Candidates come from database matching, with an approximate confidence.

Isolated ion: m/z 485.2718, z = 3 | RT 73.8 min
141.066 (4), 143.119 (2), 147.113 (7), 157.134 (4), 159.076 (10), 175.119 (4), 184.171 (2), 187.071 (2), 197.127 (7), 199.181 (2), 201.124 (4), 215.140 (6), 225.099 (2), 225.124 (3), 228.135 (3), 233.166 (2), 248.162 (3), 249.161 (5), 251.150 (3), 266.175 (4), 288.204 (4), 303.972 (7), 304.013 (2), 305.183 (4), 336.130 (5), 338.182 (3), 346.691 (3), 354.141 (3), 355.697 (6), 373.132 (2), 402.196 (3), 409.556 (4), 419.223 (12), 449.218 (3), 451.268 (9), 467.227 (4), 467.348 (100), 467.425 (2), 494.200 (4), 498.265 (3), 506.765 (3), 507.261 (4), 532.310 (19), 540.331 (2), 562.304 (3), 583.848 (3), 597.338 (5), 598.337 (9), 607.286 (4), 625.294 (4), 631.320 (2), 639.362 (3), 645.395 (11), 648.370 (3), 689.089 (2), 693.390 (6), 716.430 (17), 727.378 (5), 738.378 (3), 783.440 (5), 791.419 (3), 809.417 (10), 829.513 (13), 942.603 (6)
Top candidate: GTESHLLAILNGTK
P(correct): 0.99
Modifications: none
Calculated monoisotopic mass: 1452.7936 Da
Precursor error: -0.0 ppm
Share of listed intensity explained: 42%
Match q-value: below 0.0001
Taxon: Bos taurus
Observed mass: 1452.794 Da
Stretches of unproven order: G1-T2
Identified fragments:
m/z 147.113: y1
m/z 248.162: y2
m/z 305.183: y3
m/z 419.223: y4
m/z 532.310: y5
m/z 645.395: y6
m/z 716.430: y7
m/z 829.513: y8
m/z 942.603: y9
m/z 540.331: y10(2+)
m/z 583.848: y11(2+)
m/z 648.370: y12(2+)
m/z 159.076: b2
m/z 625.294: b6
m/z 738.378: b7
m/z 809.417: b8
m/z 402.196: y4-NH3
m/z 639.362: y12-H2O(2+)
m/z 141.066: b2-H2O
m/z 494.200: b5-H2O
m/z 607.286: b6-H2O
m/z 336.130: internal-ESH-H2O
m/z 338.182: internal-SHL
m/z 354.141: internal-ESH
m/z 451.268: internal-SHLL
m/z 467.227: internal-ESHL

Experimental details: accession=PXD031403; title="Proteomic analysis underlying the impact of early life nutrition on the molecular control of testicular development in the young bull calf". Sampled organism(s): Bos taurus. Experimental condition: material: testes parenchyma. Enzyme: trypsin. How were the spectra acquired? On Q Exactive, using HCD.